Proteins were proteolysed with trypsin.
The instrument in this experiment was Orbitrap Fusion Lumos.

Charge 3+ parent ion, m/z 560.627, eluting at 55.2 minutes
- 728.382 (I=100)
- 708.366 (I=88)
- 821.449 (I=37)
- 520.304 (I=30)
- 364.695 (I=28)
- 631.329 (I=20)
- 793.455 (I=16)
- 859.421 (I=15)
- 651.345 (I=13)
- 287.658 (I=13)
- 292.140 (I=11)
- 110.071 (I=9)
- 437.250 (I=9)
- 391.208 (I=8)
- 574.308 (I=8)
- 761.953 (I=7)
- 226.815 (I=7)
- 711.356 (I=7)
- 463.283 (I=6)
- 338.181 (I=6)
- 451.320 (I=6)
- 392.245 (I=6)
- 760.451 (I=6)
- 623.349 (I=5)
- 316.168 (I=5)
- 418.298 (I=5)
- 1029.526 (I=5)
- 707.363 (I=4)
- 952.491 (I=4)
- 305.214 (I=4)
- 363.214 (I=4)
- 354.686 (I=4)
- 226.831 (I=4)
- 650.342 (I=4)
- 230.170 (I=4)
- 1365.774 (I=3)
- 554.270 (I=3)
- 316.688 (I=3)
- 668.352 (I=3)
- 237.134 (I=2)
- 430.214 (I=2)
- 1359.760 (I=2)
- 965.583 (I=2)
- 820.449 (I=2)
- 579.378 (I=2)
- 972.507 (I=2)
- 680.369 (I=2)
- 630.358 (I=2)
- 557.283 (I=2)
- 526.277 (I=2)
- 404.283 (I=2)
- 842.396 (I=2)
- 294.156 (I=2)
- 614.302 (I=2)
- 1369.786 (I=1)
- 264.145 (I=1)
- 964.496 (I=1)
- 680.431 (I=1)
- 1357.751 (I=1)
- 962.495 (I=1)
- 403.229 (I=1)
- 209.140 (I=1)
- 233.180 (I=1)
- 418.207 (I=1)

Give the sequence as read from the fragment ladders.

Precursor record: m/z 560.627 | charge 3+ | neutral mass 1678.859 Da.

y ladder, read from the C-terminal end, beginning with water plus a proton (19.018):
y2 338.181: +319.163 = perhaps R + Y (order unknown)
y3 437.250: +99.069 = V
y4 574.308: +137.058 = H
y5 631.329: +57.021 = G
y6 728.382: +97.053 = P
y7 859.421: +131.039 = M
y8 972.507: +113.086 = L/I
y9 1029.526: +57.019 = G
End of the y ladder to MH+: 650.34 = a gap, not read here

With a proton (1.007) as the starting point, the b ladder from the N-terminus reads:
b1 392.245: +391.238 = S with the terminal +304.21
b2 463.283: +71.038 = A
b3 520.304: +57.021 = G
b4 651.345: +131.041 = M
b5 708.366: +57.021 = G
b6 821.449: +113.083 = L/I
b7 952.491: +131.042 = M

So far the sequence reads (+304.21)-SAGMGLMPGHV[gap 319.163], with masses in place of the unread parts. L = Leu or Ile.

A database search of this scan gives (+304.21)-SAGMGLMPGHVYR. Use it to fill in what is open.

- YR: calculated 319.164, observed 319.163
The whole peptide comes to 1678.861 Da, against 1678.859 measured.

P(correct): 99%
Fragment matches: Imm-H at 110.071, int HV-CO at 209.140, int HV at 237.134, y4 2+ at 287.658, int PGH at 292.140, int GHV at 294.156, intact tag at 305.214, y5 2+ at 316.168, y2 at 338.181, y6 2+ at 364.695, int PGHV at 391.208, b1 at 392.245, y7 2+ at 430.214, y3 at 437.250, b2 at 463.283, b3 at 520.304, int PGHVY at 554.270, y4-NH3 at 557.283, y4 at 574.308, y5-NH3 at 614.302, a4 at 623.349, y5 at 631.329, b4 at 651.345, a5 at 680.369, b5 at 708.366, y6-NH3 at 711.356, y6 at 728.382, a6 at 793.455, b6 at 821.449, y7-NH3 at 842.396, y7 at 859.421, b7 at 952.491, y8 at 972.507, y9 at 1029.526